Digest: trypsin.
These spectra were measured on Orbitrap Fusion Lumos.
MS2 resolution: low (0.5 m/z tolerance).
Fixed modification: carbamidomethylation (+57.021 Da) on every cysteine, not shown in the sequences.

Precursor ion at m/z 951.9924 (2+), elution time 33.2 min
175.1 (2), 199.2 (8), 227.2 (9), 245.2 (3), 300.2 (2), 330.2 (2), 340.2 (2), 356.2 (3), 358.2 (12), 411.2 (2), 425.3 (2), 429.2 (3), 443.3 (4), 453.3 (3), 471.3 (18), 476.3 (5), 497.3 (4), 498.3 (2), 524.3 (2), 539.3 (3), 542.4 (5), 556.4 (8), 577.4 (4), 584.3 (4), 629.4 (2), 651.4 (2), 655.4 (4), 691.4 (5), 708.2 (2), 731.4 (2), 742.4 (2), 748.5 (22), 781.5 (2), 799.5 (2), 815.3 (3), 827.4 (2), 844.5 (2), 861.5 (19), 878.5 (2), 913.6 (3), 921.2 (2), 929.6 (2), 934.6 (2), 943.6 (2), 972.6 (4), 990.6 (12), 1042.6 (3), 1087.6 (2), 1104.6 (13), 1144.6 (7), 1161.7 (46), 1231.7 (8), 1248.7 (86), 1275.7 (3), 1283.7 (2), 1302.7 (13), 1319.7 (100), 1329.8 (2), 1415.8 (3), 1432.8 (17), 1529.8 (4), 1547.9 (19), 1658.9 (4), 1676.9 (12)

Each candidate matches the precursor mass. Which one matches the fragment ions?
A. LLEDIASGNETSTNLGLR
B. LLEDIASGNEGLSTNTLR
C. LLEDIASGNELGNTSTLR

C fits best.

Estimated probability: 0.99
Interpreted peaks: 175.1 y1, 476.3 y4, 577.4 y5, 691.4 y6, 748.5 y7, 861.5 y8, 990.6 y9, 1104.6 y10, 1161.7 y11, 1248.7 y12, 1319.7 y13, 1432.8 y14, 1547.9 y15, 1676.9 y16, 227.2 b2, 356.2 b3, 471.3 b4, 584.3 b5, 655.4 b6, 742.4 b7, 799.5 b8, 913.6 b9, 1042.6 b10, 731.4 y7-NH3, 844.5 y8-NH3, 972.6 y9-H2O, 1087.6 y10-NH3, 1144.6 y11-NH3, 1231.7 y12-NH3, 1302.7 y13-NH3, 1415.8 y14-NH3, 1529.8 y15-H2O, 1658.9 y16-H2O, 453.3 b4-H2O, 781.5 b8-H2O, 199.2 a2, 443.3 a4, 556.4 a5